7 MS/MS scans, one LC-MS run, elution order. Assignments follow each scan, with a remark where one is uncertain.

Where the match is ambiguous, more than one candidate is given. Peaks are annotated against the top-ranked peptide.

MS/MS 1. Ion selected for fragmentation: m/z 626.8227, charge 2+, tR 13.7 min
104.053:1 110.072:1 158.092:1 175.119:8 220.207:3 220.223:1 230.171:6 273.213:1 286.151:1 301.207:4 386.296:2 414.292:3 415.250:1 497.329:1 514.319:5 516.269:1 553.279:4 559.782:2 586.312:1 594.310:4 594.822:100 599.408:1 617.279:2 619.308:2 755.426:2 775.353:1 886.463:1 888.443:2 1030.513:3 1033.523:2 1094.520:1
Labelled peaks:
175.12  y1
301.21  b1
414.29  b2
158.09  y1-NH3
286.15  y2-NH3
617.28  y5-H2O
775.35  y7-CH4SO
497.33  b3-CH4SO
755.43  b6-CH4SO
886.46  b7-CH4SO
273.21  a1
386.30  a2
594.82  precursor-CH4SO^2
104.05  imm. M
230.17  tag ion
Match: (tmt)-ALM(ox)GSNMQR 75%; else (tmt)-ALMGSNM(ox)QR 15%

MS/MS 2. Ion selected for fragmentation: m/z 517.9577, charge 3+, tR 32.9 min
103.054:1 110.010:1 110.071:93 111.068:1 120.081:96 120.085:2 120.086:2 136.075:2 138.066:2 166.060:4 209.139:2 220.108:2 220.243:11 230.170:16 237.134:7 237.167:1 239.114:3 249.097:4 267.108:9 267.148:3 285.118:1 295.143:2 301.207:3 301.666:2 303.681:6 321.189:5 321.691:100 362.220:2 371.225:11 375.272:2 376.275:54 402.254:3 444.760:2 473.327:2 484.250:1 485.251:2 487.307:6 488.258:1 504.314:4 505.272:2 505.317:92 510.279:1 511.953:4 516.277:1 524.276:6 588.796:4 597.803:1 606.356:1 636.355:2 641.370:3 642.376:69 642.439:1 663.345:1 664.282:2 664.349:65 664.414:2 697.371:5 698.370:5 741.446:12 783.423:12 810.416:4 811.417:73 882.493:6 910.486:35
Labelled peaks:
376.28  y1
505.32  y2
642.38  y3
321.69  y3^2
741.45  y4
371.23  y4^2
444.76  y5^2
301.21  b1
402.25  b2
664.35  b4
811.42  b5
910.49  b6
524.28  b7^2
588.80  b8^2
487.31  y2-H2O
362.22  y4-H2O^2
636.36  a4
783.42  a5
882.49  a6
511.95  precursor-H2O^3
209.14  VH-CO internal
237.13  VH internal
239.11  HE-CO internal
249.10  HE-H2O internal
267.11  HE internal
267.15  FF-CO internal
295.14  FF internal
110.07  imm. H
120.08  imm. F
230.17  tag ion
Match: (tmt)-ATDFFVHEK(tmt) 99%
Precursor mass error: +0.9 ppm
Bonds covered: 7 of 8
Order not shown by the fragments: D3-F4

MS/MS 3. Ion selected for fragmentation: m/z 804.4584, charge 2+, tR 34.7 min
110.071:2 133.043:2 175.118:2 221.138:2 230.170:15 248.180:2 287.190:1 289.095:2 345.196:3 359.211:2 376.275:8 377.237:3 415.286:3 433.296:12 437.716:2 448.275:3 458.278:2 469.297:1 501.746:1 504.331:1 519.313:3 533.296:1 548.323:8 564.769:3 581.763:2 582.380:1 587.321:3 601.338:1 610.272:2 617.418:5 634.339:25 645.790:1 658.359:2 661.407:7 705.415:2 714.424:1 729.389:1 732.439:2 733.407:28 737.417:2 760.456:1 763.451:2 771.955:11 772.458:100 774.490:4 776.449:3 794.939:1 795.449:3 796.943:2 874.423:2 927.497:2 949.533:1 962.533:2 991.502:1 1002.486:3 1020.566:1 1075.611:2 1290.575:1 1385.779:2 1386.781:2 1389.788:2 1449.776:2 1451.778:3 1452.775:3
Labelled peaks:
376.28  y1
433.30  y2
504.33  y3
617.42  y4
732.44  y5
962.53  y7
1075.61  y8
287.19  b1
533.30  b3
991.50  b7
415.29  y2-H2O
714.42  y5-H2O
469.30  b3-CH4SO
582.38  b4-CH4SO
927.50  b7-CH4SO
772.46  precursor-CH4SO^2
795.45  precursor-H2O^2
230.17  tag ion
Match: (tmt)-GM(ox)VLTEDLAGK(tmt) 90%
Precursor mass error: +1.0 ppm
Bonds covered: 8 of 10
Order not shown by the fragments: M2-V3, T5-E6

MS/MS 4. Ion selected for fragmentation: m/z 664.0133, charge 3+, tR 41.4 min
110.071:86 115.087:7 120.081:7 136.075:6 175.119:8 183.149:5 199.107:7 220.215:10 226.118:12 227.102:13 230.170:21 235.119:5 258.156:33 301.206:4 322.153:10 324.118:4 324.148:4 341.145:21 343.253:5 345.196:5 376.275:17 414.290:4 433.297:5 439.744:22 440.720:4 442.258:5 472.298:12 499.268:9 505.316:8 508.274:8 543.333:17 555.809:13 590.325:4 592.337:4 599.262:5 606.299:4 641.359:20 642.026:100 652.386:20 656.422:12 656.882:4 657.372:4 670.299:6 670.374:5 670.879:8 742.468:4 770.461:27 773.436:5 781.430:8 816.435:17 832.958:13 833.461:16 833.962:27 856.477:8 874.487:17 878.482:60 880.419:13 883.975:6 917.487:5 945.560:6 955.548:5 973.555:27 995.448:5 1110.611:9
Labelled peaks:
175.12  y1
599.26  y4
670.30  y5
880.42  y7
440.72  y7^2
995.45  y8
301.21  b1
414.29  b2
543.33  b3
656.42  b4
770.46  b5
1110.61  b8
606.30  y5-CH4SO
816.44  y7-CH4SO
742.47  a5
136.08  imm. Y
230.17  tag ion
Match: (tmt)-AIELNPQDPLAYM(ox)NR 90%
Precursor mass error: -0.6 ppm
Bonds covered: 10 of 14
Order not shown by the fragments: P6-Q7, P9-L10, Y12-N14
Looks chimeric with: (tmt)-IEPFGTVHPEFEK(tmt)/3 at m/z 663.37, with y1 376.28, b2 472.30, y2 505.32, y3 652.39, b5 773.44, y4 781.43, b6 874.49, y5 878.48, b7 973.56

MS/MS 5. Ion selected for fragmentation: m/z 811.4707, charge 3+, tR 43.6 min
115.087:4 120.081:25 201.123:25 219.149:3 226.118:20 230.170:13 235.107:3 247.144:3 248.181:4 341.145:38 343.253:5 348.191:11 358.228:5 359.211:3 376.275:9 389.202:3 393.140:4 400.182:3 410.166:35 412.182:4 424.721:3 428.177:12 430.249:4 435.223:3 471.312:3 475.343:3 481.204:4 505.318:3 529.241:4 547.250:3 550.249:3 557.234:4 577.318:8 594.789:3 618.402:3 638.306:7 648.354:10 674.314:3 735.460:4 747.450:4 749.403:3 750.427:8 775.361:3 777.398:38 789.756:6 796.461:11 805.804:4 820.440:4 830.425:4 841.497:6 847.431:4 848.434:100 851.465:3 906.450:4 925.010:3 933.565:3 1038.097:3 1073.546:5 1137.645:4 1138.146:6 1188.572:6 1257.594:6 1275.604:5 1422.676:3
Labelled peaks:
376.28  y1
505.32  y2
618.40  y3
933.57  y6
796.46  y10^2
925.01  y13^2
1038.10  y15^2
358.23  b1
471.31  b2
841.50  b6
750.43  b10^2
851.47  b12^2
805.80  precursor-NH3^3
230.17  tag ion
Match: (tmt)-QLLAADGK(tmt)EDMAIIEK(tmt) 90%
Precursor mass error: -2.6 ppm
Bonds covered: 9 of 15
Order not shown by the fragments: A4-D6, G7-D10, M11-A12

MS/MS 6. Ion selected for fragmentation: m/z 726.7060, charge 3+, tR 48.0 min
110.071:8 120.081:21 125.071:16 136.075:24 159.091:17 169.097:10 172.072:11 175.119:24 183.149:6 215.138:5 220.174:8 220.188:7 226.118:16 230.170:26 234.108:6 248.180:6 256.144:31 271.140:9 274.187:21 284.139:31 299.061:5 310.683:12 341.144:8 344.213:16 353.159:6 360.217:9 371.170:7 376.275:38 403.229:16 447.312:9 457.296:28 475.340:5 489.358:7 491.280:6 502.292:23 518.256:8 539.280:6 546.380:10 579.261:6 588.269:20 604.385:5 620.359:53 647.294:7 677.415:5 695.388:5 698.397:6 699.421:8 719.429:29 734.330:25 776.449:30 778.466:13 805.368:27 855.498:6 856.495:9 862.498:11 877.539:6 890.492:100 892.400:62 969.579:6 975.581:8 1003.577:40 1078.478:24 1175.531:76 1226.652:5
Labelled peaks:
175.12  y1
274.19  y2
403.23  y3
518.26  y4
647.29  y5
734.33  y6
805.37  y7
892.40  y8
1078.48  y9
1175.53  y10
588.27  y10^2
344.21  b1
457.30  b2
620.36  b3
719.43  b4
776.45  b5
890.49  b6
1003.58  b7
579.26  y10-H2O^2
862.50  a6
975.58  a7
172.07  GN internal
256.14  PW-CO internal
271.14  VGN internal
284.14  PW internal
353.16  PWS-H2O internal
371.17  PWS internal
136.08  imm. Y
159.09  imm. W
230.17  tag ion
Match: (tmt)-NIYVGNLPWSASEDEVR 99%
Precursor mass error: +0.3 ppm
Bonds covered: 16 of 16
Order not shown by the fragments: none

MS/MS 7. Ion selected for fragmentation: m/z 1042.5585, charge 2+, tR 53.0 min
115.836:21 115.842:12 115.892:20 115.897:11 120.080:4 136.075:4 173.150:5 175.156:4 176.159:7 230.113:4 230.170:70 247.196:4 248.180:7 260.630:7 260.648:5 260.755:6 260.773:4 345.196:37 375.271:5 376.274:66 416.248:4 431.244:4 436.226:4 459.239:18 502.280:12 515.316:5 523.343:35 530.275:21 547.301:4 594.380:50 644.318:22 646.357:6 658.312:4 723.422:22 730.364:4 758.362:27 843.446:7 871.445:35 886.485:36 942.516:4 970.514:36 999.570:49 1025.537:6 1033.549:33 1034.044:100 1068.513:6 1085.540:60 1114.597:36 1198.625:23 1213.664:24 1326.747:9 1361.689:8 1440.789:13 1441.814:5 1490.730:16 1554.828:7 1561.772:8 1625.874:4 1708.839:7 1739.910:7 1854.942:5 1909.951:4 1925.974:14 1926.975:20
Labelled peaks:
376.27  y1
523.34  y2
594.38  y3
723.42  y4
886.49  y5
999.57  y6
1114.60  y7
1213.66  y8
1326.75  y9
1440.79  y10
1554.83  y11
1625.87  y12
1739.91  y13
345.20  b1
459.24  b2
530.28  b3
644.32  b4
758.36  b5
871.45  b6
970.51  b7
1085.54  b8
1198.63  b9
1361.69  b10
1490.73  b11
1561.77  b12
1708.84  b13
1068.51  b8-NH3
431.24  a2
502.28  a3
730.36  a5
843.45  a6
942.52  a7
1033.55  precursor-H2O^2
1034.04  precursor-NH3^2
120.08  imm. F
136.08  imm. Y
230.17  tag ion
Match: (tmt)-DNANNLVDIYEAFK(tmt) 99%
Precursor mass error: +1.6 ppm
Bonds covered: 13 of 13
Order not shown by the fragments: none

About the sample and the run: Sample: Oceanidesulfovibrio marinus. The proteins underwent trypsin digestion. Fragmentation was carried out by HCD, with Q Exactive Plus as the instrument.